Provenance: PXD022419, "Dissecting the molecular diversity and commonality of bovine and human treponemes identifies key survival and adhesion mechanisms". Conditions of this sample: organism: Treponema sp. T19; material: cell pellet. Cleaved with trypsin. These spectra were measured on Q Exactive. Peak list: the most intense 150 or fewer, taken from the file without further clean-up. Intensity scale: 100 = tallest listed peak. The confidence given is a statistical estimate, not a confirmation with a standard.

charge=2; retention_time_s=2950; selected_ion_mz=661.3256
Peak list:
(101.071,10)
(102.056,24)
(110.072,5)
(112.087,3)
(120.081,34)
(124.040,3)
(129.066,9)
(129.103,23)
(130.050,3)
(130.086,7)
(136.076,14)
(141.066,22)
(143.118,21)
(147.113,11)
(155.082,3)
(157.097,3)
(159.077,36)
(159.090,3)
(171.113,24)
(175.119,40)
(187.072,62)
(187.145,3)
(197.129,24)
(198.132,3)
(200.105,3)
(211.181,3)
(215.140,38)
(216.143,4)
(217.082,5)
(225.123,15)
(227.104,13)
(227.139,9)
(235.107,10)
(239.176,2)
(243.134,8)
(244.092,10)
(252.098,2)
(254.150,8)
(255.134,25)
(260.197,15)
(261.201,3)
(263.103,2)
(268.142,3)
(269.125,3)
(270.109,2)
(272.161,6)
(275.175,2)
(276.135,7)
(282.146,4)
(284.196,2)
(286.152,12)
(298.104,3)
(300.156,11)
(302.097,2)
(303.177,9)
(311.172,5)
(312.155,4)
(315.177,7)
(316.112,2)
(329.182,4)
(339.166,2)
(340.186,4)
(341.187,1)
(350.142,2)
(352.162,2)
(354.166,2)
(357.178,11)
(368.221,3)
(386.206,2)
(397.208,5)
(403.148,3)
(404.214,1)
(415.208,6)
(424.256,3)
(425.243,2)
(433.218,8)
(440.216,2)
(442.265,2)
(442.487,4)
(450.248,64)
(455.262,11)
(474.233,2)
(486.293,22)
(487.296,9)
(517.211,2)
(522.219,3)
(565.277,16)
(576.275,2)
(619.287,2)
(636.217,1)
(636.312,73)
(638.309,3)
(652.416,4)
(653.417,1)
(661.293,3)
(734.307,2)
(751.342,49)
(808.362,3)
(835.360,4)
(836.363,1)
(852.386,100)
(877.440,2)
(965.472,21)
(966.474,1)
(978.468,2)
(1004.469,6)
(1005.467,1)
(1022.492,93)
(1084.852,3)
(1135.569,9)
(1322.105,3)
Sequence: GELGLTDADFQR, probability 0.99
Mods: none
Elemental formula: C56H88N16O21
Monoisotopic mass: 1320.6310 Da
Precursor mass error: +4.3 ppm
Share of listed intensity explained: 72%
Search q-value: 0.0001
Neutral mass: 1320.637 Da
What each peak is:
  101.07 Imm-Q
  102.06 Imm-E
  112.09 Imm-R-17
  120.08 Imm-F
  143.12 int. LG-28
  159.08 a2
  171.11 int. LG
  175.12 y1
  187.07 b2
  187.15 int. LT-28
  197.13 int. LT-18
  198.13 int. LT-18 13C
  215.14 int. LT
  216.14 int. LT 13C
  217.08 int. TD
  225.12 int. EL-18
  235.11 int. DF-28
  243.13 int. EL
  263.10 int. DF
  272.16 a3
  276.14 int. FQ
  282.15 b3-18
  284.20 int. LGL
  286.15 y2-17
  300.16 b3
  302.10 int. DAD
  303.18 y2
  329.18 a4
  339.17 b4-18
  357.18 b4
  403.15 int. TDAD
  433.22 y3-17
  450.25 y3
  474.23 y8-18^2+
  565.28 y4
  619.29 y5-17
  636.31 y5
  734.31 y6-17
  751.34 y6
  835.36 y7-17
  836.36 y7-17 13C
  852.39 y7
  965.47 y8
  966.47 y8 13C
  1022.49 y9
  1135.57 y10